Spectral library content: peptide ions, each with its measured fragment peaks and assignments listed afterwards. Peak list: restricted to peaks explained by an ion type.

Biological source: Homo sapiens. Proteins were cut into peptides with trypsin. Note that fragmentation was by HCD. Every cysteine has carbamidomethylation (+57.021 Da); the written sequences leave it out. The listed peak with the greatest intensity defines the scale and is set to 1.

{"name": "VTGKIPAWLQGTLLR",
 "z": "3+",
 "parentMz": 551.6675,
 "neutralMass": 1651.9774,
 "mz_values": [159.092, 169.097, 173.129, 175.119, 186.124, 201.124, 242.150, 271.177, 272.178, 287.172, 288.203, 299.208, 300.171, 335.206, 386.240, 400.256, 427.251, 468.259, 481.314, 499.326, 502.335, 541.349, 559.357, 596.316, 667.415, 669.408, 670.392, 687.416, 800.499, 835.481, 853.494, 966.576, 1154.671],
 "intensity_values": [0.23, 0.04, 0.14, 0.13, 0.08, 0.14, 0.09, 0.03, 0.04, 0.05, 0.12, 0.05, 0.03, 0.07, 0.04, 0.06, 0.05, 0.06, 0.03, 0.14, 0.13, 0.07, 1.00, 0.04, 0.19, 0.13, 0.22, 0.83, 0.16, 0.03, 0.49, 0.08, 0.11],
 "assignment": ["immonium W", "int. PA", "a2", "y1", "int. GK", "b2", "int. LQ", "y2-NH3", "int. WL-CO", "int. TGK", "y2", "int. GKI", "int. WL", "y6-H2O²⁺", "b4", "int. TGKI", "b8²⁺", "int. IPAW", "b5-H2O", "b5", "y4", "y5-H2O", "y5", "int. PAWLQ", "b7", "y6-H2O", "y6-NH3", "y6", "y7", "b8-H2O", "b8", "b9", "y10"]}
Estimated confidence: 99%

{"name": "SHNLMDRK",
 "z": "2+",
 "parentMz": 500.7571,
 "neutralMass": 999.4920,
 "mz_values": [110.072, 112.088, 129.103, 130.087, 147.114, 197.105, 207.090, 225.100, 252.111, 286.190, 303.216, 321.132, 339.143, 457.242, 491.753, 492.246, 549.289, 662.368, 759.385, 776.412],
 "intensity_values": [0.47, 0.03, 0.70, 0.23, 0.40, 0.24, 0.08, 1.00, 0.04, 0.08, 0.15, 0.03, 0.13, 0.17, 0.03, 0.07, 0.14, 0.18, 0.13, 0.68],
 "assignment": ["immonium H", "immonium R-NH3", "y1-H2O", "y1-NH3", "y1", "a2", "b2-H2O", "b2", "int. HN", "y2-NH3", "y2", "b3-H2O", "b3", "y7²⁺", "prec-H2O²⁺", "prec-NH3²⁺", "y4", "y5", "y6-NH3", "y6"]}
Estimated confidence: 99%

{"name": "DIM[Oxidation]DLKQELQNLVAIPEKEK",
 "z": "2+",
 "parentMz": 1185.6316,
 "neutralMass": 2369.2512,
 "mz_values": [129.102, 201.123, 227.102, 229.117, 258.145, 263.069, 276.155, 355.197, 376.153, 386.243, 404.249, 427.180, 484.239, 491.180, 533.290, 540.263, 576.266, 604.264, 612.334, 630.344, 668.359, 729.364, 743.429, 796.414, 814.465, 860.419, 883.999, 913.533, 940.543, 989.451, 1026.624, 1071.577, 1102.533, 1112.572, 1128.115, 1140.657, 1153.632, 1176.625, 1177.128, 1230.603, 1268.719, 1381.802, 1457.740, 1510.845, 1556.800, 1621.884, 1627.844, 1638.902, 1676.917, 1723.882, 1740.919],
 "intensity_values": [0.05, 0.02, 0.04, 0.02, 0.02, 0.05, 0.02, 0.09, 0.04, 0.02, 0.08, 0.02, 0.10, 0.12, 0.02, 0.02, 0.03, 0.05, 0.05, 1.00, 0.02, 0.02, 0.11, 0.03, 0.16, 0.03, 0.03, 0.06, 0.06, 0.03, 0.02, 0.02, 0.02, 0.02, 0.03, 0.04, 0.26, 0.03, 0.08, 0.02, 0.04, 0.04, 0.02, 0.04, 0.03, 0.03, 0.04, 0.06, 0.06, 0.03, 0.10],
 "assignment": ["y1-H2O", "a2", "int. PE", "b2", "y2-H2O", "int. M[Oxidation]D", "y2", "int. PEK", "b3", "y3-H2O", "y3", "b4-CH4SO", "int. PEKE", "b4", "y4", "b5-CH4SO", "a5", "b5", "y5-H2O", "y5", "b6-CH4SO", "b12²⁺", "y6", "b7-CH4SO", "y7", "b7", "y15²⁺", "y8", "y16²⁺", "b8", "y9", "y18²⁺", "b9", "b19²⁺", "y19²⁺", "y10", "prec-CH4SO²⁺", "prec-H2O²⁺", "prec-NH3²⁺", "b10", "y11", "y12", "b12", "y13", "b13", "y14-NH3", "b14", "y14", "b15-CH4SO", "b15-NH3", "b15"]}
Estimated confidence: 99%